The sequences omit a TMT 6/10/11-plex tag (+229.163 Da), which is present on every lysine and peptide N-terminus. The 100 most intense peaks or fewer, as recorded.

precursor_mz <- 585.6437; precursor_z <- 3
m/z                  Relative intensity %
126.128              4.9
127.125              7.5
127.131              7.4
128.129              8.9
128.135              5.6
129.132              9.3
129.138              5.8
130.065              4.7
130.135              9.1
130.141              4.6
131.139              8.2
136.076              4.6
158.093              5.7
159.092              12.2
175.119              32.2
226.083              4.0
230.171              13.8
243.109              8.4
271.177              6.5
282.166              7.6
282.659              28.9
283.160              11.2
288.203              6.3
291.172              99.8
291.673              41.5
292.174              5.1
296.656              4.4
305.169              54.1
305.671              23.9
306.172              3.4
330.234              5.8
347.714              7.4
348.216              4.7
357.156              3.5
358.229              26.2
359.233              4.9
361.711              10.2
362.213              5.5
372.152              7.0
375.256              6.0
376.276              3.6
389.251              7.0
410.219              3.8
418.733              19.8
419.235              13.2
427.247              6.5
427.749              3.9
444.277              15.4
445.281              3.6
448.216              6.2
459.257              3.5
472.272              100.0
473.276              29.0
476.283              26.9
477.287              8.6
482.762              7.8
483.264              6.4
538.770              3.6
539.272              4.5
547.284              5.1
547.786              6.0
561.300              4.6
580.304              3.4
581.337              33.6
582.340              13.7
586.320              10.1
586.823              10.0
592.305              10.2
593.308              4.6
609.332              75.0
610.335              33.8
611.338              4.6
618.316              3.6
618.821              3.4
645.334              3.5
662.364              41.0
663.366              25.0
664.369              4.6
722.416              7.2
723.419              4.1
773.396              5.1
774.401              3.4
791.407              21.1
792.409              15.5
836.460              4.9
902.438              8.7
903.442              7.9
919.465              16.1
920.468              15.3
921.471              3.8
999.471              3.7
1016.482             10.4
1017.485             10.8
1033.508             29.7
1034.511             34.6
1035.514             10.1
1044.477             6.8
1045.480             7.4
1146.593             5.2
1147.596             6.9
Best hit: QNHLNQEWSTLR, probability 0.99
Elemental formula: C73[13C]4H120N23[15N]O23 | Calculated monoisotopic mass: 1753.9063 Da | Precursor mass error: +1.7 ppm | Intensity explained: 77% | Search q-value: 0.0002 | Species: Drosophila melanogaster | Precursor neutral mass: 1753.909 Da
Peak labels: 126.128 reporter, 127.125 reporter, 127.131 reporter, 128.129 reporter, 128.135 reporter, 129.132 reporter, 129.138 reporter, 130.135 reporter, 130.141 reporter, 131.139 reporter, 158.093 y1-NH3, 159.092 W immonium, 175.119 y1, 230.171 cleaved tag, 243.109 int NQ, 271.177 y2-NH3, 288.203 y2, 296.656 b3-NH3 2+, 305.169 b3 2+, 305.671 b3 2+ iso1, 306.172 b3 2+ iso2, 330.234 a1, 358.229 b1, 359.233 b1 iso1, 361.711 b4 2+, 362.213 b4 2+ iso1, 372.152 int NQE, 389.251 y3, 410.219 b5-NH3 2+, 418.733 b5 2+, 419.235 b5 2+ iso1, 444.277 a2, 445.281 a2 iso1, 459.257 y4-NH3, 472.272 b2, 473.276 b2 iso1, 476.283 y4, 477.287 y4 iso1, 482.762 b6 2+, 483.264 b6 2+ iso1, 538.770 b7-NH3 2+, 539.272 b7-NH3 2+ iso1, 547.284 b7 2+, 547.786 b7 2+ iso1, 581.337 a3, 582.340 a3 iso1, 592.305 b3-NH3, 593.308 b3-NH3 iso1, 609.332 b3, 610.335 b3 iso1, 611.338 b3 iso2, 645.334 y5-NH3, 662.364 y5, 663.366 y5 iso1, 664.369 y5 iso2, 722.416 b4, 723.419 b4 iso1, 773.396 y6-H2O, 774.401 y6-H2O iso1, 791.407 y6, 792.409 y6 iso1, 836.460 b5, 902.438 y7-NH3, 903.442 y7-NH3 iso1, 919.465 y7, 920.468 y7 iso1, 921.471 y7 iso2, 1016.482 y8-NH3, 1017.485 y8-NH3 iso1, 1033.508 y8, 1034.511 y8 iso1, 1035.514 y8 iso2, 1146.593 y9, 1147.596 y9 iso1

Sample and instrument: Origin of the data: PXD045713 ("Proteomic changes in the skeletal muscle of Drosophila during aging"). The biological source of the sample is Drosophila melanogaster. Experimental condition: run type: fraction series; strain: w1118; material: thorax (skeletal muscle), male; mixed conditions: age 1 week and 8 weeks; fraction: 15. The protease used was trypsin. Spectra were recorded on Orbitrap Fusion using HCD fragmentation.